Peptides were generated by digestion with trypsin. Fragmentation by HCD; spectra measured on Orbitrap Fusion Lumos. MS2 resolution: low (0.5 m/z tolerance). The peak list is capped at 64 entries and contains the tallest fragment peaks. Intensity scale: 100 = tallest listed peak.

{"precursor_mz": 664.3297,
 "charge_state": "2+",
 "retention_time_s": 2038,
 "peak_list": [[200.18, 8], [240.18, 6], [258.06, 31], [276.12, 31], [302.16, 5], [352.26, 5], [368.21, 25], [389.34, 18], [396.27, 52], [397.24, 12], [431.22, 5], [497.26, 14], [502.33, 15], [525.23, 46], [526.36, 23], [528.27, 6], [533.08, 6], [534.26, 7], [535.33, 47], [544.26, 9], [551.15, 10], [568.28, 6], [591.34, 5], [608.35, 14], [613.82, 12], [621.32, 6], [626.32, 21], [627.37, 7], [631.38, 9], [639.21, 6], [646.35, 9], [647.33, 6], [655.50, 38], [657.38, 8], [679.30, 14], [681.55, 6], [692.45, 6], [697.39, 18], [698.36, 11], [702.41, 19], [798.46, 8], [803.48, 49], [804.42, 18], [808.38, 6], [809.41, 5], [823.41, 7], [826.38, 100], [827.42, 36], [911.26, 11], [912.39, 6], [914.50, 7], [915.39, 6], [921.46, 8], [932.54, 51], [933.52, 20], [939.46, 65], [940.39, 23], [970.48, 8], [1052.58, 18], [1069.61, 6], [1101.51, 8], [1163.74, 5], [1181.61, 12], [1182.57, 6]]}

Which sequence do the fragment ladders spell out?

The neutral mass of the precursor (m/z 664.3297, 2+) is 1326.645 Da.

The y ions, taken from the C-terminus, build up from water plus a proton (19.018):
y2 276.12: +257.10 = a gap that could be A + W, or E + K/Q, or R + T
y3 389.34: +113.22 = L/I
y4 502.33: +112.99 = L/I
y5 631.38: +129.05 = E
y6 702.41: +71.03 = A
y7 803.48: +101.07 = T
y8 932.54: +129.06 = E
y9 1069.61: +137.07 = H
Gap between the last y ion and the whole peptide (MH+): 258.04 = possibly E + E

b ladder (N-terminus first), start = proton (1.007):
b? 396.27: +395.26 = residues left unassigned
b? 525.23: +128.96 = E
b? 626.32: +101.09 = T
b? 697.39: +71.07 = A
b? 826.38: +128.99 = E
b? 939.46: +113.08 = L/I
b? 1052.58: +113.12 = L/I
b? 1181.61: +129.03 = E
Difference between MH+ less water and the last b ion: 128.03 = K/Q

Putting the steps together: [gap 258.04]HETAELLE(K/Q). This is not a full sequence. Mass does not tell L from I, so L stands for either.

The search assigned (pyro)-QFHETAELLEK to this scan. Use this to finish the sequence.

258.04: (pyro)-QF, 258.100 by calculation
Whole peptide: calculated 1326.646 Da, measured 1326.645.

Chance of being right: 0.99
Peak annotations: y2 = 276.12, a3 = 368.21, y3 = 389.34, b3 = 396.27, b3 M+1 = 397.24, a4 = 497.26, y4 = 502.33, b4 = 525.23, y9 2+ = 535.33, b10 2+ = 591.34, b5-H2O = 608.35, b5 = 626.32, b5 M+1 = 627.37, y5 = 631.38, precursor-H2O 2+ = 655.50, b6-H2O = 679.30, b6 = 697.39, y6 = 702.41, y7 = 803.48, y7 M+1 = 804.42, b7-H2O = 808.38, b7 = 826.38, b7 M+1 = 827.42, y8-H2O = 914.50, b8-H2O = 921.46, y8 = 932.54, y8 M+1 = 933.52, b8 = 939.46, b8 M+1 = 940.39, b9 = 1052.58, y9 = 1069.61, b10 = 1181.61, b10 M+1 = 1182.57